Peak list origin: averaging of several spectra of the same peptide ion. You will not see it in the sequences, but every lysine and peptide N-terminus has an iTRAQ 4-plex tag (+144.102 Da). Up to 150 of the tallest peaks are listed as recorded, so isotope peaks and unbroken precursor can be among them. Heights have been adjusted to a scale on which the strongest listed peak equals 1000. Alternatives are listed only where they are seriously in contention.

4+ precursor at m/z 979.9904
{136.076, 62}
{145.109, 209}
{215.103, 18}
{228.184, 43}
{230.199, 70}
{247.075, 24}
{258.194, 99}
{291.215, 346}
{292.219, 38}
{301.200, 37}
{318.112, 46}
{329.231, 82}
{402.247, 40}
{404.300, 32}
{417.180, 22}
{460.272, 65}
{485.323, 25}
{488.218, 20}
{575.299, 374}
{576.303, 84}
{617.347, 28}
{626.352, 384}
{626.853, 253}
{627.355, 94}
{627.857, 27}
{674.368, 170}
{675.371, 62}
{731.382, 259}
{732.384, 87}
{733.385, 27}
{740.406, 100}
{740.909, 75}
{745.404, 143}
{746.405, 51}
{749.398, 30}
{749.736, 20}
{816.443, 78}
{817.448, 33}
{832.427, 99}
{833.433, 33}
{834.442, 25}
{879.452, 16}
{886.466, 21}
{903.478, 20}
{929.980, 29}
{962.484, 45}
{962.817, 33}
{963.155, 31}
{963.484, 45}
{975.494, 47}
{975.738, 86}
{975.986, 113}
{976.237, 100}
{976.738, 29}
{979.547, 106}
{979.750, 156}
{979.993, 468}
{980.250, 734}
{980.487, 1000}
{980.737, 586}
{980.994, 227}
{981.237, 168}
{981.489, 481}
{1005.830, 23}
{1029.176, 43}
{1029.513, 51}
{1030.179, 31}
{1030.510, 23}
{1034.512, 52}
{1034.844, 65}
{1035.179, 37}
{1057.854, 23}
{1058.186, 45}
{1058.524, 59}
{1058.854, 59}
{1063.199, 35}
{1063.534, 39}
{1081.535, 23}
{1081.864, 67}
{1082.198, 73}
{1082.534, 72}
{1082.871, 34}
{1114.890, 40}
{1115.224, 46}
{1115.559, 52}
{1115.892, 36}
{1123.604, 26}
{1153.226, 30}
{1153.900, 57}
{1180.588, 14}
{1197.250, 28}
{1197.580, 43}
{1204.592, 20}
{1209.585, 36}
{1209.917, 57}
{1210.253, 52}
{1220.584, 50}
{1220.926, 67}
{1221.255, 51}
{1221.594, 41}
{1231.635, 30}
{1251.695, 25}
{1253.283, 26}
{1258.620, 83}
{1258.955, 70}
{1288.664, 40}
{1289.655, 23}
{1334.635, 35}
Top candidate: IAMDVAASEFYNSENKTYDLDFKTPNNDK, 0.99
Modified residues: only the fixed ones
Chemical formula: C162[13C]12H266N40[15N]4O56S
Calculated monoisotopic mass: 3915.9324 Da
Intensity explained: 78%
Cleavages seen: 16 of 28
Protein match: Enolase (ENO, Q8IJN7)
Residues: 250-278
Order not fixed by the main ion series: F10-K16, Y18-D19, L20-D21, F22-K23, P25-D28
Ions assigned:
imm(Y)	136.076
whole tag	145.109
int DV	215.103
a1	230.199
int MD	247.075
b1	258.194
y1	291.215
y1+i	292.219
int AMD	318.112
b2	329.231
int AMDV	417.180
b3	460.272
b4	575.299
b4+i	576.303
y8-H2O(2+)	617.347
y8(2+)	626.352
y8(2+)+i	626.853
y8(2+)+2i	627.355
y8(2+)+3i	627.857
b5	674.368
b5+i	675.371
y5	731.382
y5+i	732.384
y5+2i	733.385
y10(2+)	740.406
y10(2+)+i	740.909
b6	745.404
b6+i	746.405
b7	816.443
b7+i	817.448
y6	832.427
y6+i	833.433
y6+2i	834.442
y12(2+)	879.452
b8	903.478
y13(2+)	929.980
y20(3+)	962.484
y20(3+)+i	962.817
y20(3+)+2i	963.155
y20(3+)+3i	963.484
precursor-H2O(4+)	975.494
precursor-NH3(4+)	975.738
precursor-NH3(4+)+i	975.986
precursor-NH3(4+)+2i	976.237
precursor(4+)	979.993
precursor(4+)+i	980.250
precursor(4+)+2i	980.487
precursor(4+)+3i	980.737
b23(3+)	1029.176
b23(3+)+i	1029.513
y22(3+)	1034.512
y22(3+)+i	1034.844
y22(3+)+2i	1035.179
y24(3+)	1081.864
y24(3+)+i	1082.198
y24(3+)+2i	1082.534
y24(3+)+3i	1082.871
y25(3+)	1114.890
y25(3+)+i	1115.224
y25(3+)+2i	1115.559
y25(3+)+3i	1115.892
y26(3+)	1153.226
b28(3+)	1209.585
b28(3+)+i	1209.917
b28(3+)+2i	1210.253
y28(3+)	1220.584
y28(3+)+i	1220.926
y28(3+)+2i	1221.255
y28(3+)+3i	1221.594
y8	1251.695

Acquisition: This one is from Plasmodium falciparum. The fragments were produced by HCD.